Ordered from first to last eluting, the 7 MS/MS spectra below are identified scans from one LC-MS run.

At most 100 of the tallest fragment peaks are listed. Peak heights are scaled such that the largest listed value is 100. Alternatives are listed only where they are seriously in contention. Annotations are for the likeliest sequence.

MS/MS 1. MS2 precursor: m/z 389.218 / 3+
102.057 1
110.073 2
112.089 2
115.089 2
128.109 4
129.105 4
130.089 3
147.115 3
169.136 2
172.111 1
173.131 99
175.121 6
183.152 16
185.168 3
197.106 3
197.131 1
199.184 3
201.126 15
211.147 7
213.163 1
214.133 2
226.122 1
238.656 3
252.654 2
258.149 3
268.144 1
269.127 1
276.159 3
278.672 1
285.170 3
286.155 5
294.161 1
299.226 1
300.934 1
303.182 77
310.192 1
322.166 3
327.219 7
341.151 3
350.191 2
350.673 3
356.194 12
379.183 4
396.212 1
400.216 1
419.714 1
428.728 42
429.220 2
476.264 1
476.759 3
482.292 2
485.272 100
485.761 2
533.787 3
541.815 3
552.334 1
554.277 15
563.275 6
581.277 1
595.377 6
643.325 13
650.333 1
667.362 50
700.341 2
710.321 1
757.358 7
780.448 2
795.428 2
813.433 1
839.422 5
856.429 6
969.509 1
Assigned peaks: imm. E = 102.057 | imm. H = 110.073 | y1-H2O = 129.105 | y1-NH3 = 130.089 | y1 = 147.115 | a2 = 169.136 | b2 = 197.131 | y2-H2O = 258.149 | y2 = 276.159 | y6^2+ = 350.673 | y10^3+ = 356.194 | y7^2+ = 379.183 | y8-H2O^2+ = 419.714 | y10^2+ = 533.787 | y5 = 563.275 | y6 = 700.341 | y7 = 757.358 | y8 = 856.429 | y9 = 969.509
Proposed sequence: VPIVGHGTEEK
ID confidence: 90%
Could also be: n/a
Cleavages seen: 8 of 10 | Residues the ladder does not order: G7-E9

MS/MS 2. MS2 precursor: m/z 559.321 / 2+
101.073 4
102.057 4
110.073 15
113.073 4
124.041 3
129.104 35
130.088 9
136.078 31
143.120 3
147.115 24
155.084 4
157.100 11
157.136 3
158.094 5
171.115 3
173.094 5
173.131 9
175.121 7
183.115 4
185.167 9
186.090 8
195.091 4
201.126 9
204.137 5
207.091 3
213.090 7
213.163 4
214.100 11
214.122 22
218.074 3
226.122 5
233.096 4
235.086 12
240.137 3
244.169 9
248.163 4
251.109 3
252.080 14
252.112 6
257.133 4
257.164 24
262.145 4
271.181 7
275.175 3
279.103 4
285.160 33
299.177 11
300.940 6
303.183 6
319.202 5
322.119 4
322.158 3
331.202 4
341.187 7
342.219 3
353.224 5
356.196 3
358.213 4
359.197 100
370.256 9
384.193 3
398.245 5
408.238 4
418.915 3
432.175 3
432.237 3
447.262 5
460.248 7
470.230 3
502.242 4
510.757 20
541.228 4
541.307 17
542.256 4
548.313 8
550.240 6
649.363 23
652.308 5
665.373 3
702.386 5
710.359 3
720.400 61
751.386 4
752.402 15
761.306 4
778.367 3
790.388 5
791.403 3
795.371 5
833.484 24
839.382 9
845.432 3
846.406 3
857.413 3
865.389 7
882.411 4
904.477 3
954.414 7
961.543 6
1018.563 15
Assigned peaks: a2 = 129.104 | y1-NH3 = 130.088 | y1 = 147.115 | b2 = 157.100 | internal GGA = 186.090 | b3 = 214.122 | y2 = 248.163 | a4 = 257.164 | b4 = 285.160 | internal GGAI = 299.177 | y3 = 319.202 | b5 = 398.245 | y9-H2O^2+ = 408.238 | y5 = 447.262 | y6 = 548.313 | y7 = 649.363 | y8-H2O = 702.386 | y8 = 720.400 | y9 = 833.484 | y11 = 961.543 | y12 = 1018.563
Proposed sequence: VGGAIATTGAATK
ID confidence: 99%
Could also be: n/a
Cleavages seen: 11 of 12 | Residues the ladder does not order: G9-A10

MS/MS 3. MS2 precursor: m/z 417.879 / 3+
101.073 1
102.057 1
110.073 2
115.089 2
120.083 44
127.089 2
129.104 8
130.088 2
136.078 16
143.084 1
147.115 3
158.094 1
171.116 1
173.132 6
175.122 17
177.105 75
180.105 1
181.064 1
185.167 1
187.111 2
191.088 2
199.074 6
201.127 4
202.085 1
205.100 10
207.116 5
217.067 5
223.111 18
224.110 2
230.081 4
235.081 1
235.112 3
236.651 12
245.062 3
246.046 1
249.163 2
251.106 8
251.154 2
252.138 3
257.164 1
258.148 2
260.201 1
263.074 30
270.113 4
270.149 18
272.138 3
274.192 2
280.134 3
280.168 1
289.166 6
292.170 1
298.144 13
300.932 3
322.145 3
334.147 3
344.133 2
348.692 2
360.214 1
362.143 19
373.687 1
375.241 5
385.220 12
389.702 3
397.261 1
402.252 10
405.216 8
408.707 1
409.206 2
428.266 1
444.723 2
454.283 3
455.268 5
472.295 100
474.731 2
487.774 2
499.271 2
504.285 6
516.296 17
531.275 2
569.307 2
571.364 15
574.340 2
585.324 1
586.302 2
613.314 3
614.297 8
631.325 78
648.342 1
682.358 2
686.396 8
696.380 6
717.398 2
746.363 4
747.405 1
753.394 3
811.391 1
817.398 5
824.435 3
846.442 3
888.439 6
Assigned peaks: imm. H = 110.073 | y1-H2O = 129.104 | y1-NH3 = 130.088 | imm. Y = 136.078 | y1 = 147.115 | a2 = 173.132 | b2 = 201.127 | y2 = 260.201 | y6^2+ = 373.687 | y3 = 397.261 | y7^2+ = 409.206 | y8^2+ = 444.723 | y6-CH4SO = 682.358 | y6 = 746.363 | y7 = 817.398 | y8-CH4SO = 824.435 | y8 = 888.439
Proposed sequence: ISYAASM(+15.99)DHLK
ID confidence: 90%
Could also be: n/a
Cleavages seen: 7 of 10 | Residues the ladder does not order: I1-S2, S6-D8
Apparently also in the isolation window: M(+15.99)DVPTVR (2+), giving y1 = 175.122 | b2 = 263.074 | y2 = 274.192 | b3 = 362.143 | y3 = 375.241 | y4 = 472.295 | y5 = 571.364 | y6 = 686.396

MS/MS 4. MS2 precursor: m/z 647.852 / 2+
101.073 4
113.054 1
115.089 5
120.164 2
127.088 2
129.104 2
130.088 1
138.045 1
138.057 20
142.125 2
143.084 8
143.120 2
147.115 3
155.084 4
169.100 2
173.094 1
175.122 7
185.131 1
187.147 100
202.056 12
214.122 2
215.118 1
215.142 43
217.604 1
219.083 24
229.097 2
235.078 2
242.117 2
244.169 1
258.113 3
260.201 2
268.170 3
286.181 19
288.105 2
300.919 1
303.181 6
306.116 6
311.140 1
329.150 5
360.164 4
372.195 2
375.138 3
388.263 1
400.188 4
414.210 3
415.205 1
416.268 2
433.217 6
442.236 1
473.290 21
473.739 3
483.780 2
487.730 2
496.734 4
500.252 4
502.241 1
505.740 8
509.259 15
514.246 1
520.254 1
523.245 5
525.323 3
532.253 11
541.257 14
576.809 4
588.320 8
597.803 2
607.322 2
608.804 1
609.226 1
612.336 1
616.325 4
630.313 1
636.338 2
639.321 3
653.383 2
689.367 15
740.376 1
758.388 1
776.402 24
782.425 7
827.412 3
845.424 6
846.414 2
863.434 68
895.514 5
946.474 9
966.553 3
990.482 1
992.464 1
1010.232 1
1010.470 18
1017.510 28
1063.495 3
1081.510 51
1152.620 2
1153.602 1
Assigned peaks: imm. Q = 101.073 | a2 = 115.089 | y1-H2O = 129.104 | y1-NH3 = 130.088 | b2 = 143.084 | y1 = 147.115 | b3 = 214.122 | y2 = 260.201 | b4-H2O = 311.140 | b4 = 329.150 | a5 = 372.195 | y3 = 388.263 | b5 = 400.188 | y8^2+ = 483.780 | y4 = 525.323 | y10^2+ = 576.809 | y11^2+ = 612.336 | y5 = 653.383 | y6 = 782.425 | y7 = 895.514 | y8 = 966.553 | y10 = 1152.620
Proposed sequence: AAADAIEQHQLK
ID confidence: 90%
Could also be: n/a
Cleavages seen: 11 of 11 | Residues the ladder does not order: none
Apparently also in the isolation window: TIAM(+15.99)SSTDGLQR (2+), giving y1 = 175.122 | b2 = 215.142 | b3 = 286.181 | y2 = 303.181 | y3 = 416.268 | b4 = 433.217 | y4 = 473.290 | b5 = 520.254 | y5 = 588.320 | y6 = 689.367 | y7 = 776.402 | y8 = 863.434 | y9 = 1010.470 | y10 = 1081.510

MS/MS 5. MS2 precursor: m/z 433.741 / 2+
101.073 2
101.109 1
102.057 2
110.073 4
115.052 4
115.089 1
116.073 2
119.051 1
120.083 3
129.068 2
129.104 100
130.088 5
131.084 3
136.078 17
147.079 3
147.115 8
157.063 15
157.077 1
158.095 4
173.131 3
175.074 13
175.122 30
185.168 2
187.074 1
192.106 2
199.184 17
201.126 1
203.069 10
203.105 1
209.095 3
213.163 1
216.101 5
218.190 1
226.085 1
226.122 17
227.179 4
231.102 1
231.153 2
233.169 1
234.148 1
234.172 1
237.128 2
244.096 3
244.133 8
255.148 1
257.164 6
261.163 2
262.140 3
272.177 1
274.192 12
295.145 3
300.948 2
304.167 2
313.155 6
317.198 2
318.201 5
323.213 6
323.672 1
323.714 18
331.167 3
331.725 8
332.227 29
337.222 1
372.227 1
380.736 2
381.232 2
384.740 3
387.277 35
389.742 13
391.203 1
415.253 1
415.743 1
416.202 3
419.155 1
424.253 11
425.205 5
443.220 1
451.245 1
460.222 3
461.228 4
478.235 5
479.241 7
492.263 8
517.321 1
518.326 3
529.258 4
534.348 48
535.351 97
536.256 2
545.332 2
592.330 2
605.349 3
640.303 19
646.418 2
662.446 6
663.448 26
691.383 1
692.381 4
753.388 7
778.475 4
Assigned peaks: imm. Q = 101.073 | imm. K = 101.109 | y1-H2O = 129.104 | y1-NH3 = 130.088 | imm. Y = 136.078 | y1 = 147.115 | a2 = 199.184 | b2 = 227.179 | y2-H2O = 244.133 | y2 = 262.140 | y3 = 425.205 | y5 = 640.303 | y6 = 753.388
Proposed sequence: LLSQYDK
ID confidence: 90%
Could also be: n/a
Cleavages seen: 5 of 6 | Residues the ladder does not order: S3-Q4

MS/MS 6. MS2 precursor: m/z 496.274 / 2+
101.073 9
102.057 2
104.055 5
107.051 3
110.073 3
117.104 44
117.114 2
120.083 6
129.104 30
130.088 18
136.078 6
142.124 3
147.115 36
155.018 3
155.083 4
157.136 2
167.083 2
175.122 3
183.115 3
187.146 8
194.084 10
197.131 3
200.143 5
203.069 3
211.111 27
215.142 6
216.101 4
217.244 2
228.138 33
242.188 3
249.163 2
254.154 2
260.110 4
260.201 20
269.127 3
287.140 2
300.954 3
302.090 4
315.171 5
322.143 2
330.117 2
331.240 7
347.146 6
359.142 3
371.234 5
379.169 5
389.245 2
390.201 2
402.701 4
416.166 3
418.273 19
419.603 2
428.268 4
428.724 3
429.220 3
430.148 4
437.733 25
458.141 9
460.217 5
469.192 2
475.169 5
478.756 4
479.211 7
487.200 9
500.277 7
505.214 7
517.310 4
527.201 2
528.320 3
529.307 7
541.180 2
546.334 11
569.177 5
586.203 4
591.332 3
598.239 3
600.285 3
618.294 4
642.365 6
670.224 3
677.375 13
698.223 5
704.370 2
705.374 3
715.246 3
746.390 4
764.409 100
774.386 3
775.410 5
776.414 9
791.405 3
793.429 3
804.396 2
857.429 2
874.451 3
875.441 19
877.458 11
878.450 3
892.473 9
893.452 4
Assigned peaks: imm. Q = 101.073 | imm. M = 104.055 | y1-H2O = 129.104 | y1-NH3 = 130.088 | y1 = 147.115 | a2 = 200.143 | b2-NH3 = 211.111 | internal QS = 216.101 | b2 = 228.138 | y2-H2O = 242.188 | internal MQ = 260.110 | y2 = 260.201 | internal QSA-H2O = 269.127 | internal QSA = 287.140 | b3 = 315.171 | y3 = 331.240 | internal QSM = 347.146 | y4 = 418.273 | y8-H2O^2+ = 437.733 | y5-H2O = 528.320 | y5-NH3 = 529.307 | y5 = 546.334 | y6 = 677.375 | y7 = 764.409 | y8-H2O = 874.451 | y8-NH3 = 875.441 | y8 = 892.473
Proposed sequence: VQSMQSALK
ID confidence: 99%
Could also be: n/a
Cleavages seen: 8 of 8 | Species: Brochothrix thermosphacta | Residues the ladder does not order: none

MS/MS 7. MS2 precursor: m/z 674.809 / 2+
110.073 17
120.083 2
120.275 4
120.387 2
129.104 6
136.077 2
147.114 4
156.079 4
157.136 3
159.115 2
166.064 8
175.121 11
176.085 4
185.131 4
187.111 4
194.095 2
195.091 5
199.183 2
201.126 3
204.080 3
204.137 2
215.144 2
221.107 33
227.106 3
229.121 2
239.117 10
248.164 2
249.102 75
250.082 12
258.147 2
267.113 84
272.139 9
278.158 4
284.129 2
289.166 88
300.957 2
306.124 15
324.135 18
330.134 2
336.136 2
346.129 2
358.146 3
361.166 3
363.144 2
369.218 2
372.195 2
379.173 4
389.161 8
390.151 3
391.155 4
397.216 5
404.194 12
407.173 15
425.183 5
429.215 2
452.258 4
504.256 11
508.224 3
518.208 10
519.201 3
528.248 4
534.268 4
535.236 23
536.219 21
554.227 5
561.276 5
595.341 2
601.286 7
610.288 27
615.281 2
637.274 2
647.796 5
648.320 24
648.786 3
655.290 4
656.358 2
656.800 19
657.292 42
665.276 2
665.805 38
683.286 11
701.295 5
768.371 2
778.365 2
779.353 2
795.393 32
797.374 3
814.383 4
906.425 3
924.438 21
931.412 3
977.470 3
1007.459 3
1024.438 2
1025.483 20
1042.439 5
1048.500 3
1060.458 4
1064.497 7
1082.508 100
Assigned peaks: imm. H = 110.073 | imm. F = 120.083 | y1 = 175.121 | internal HG = 195.091 | a2 = 239.117 | b2-H2O = 249.102 | b2 = 267.113 | y2-NH3 = 272.139 | y2 = 289.166 | b3-H2O = 306.124 | b3 = 324.135 | y3 = 404.194 | b4-H2O = 407.173 | b4 = 425.183 | y4-NH3 = 518.208 | y4 = 535.236 | b5-H2O = 536.219 | b5 = 554.227 | y10-H2O^2+ = 601.286 | y10^2+ = 610.288 | y5 = 648.320 | precursor-H2O^2+ = 665.805 | b6-H2O = 683.286 | b6 = 701.295 | y6-NH3 = 778.365 | y6 = 795.393 | b7 = 814.383 | y7-H2O = 906.425 | y7 = 924.438 | y8 = 1025.483 | b9-H2O = 1042.439 | b9 = 1060.458 | y9-H2O = 1064.497 | y9 = 1082.508
Proposed sequence: EHGTEFLMDNR
ID confidence: 99%
Could also be: n/a
Cleavages seen: 10 of 10 | Residues the ladder does not order: none

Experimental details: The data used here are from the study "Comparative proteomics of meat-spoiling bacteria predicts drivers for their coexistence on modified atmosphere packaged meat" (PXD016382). The sample was digested using trypsin. Acquisition details: instrument Q Exactive HF-X, fragmentation HCD.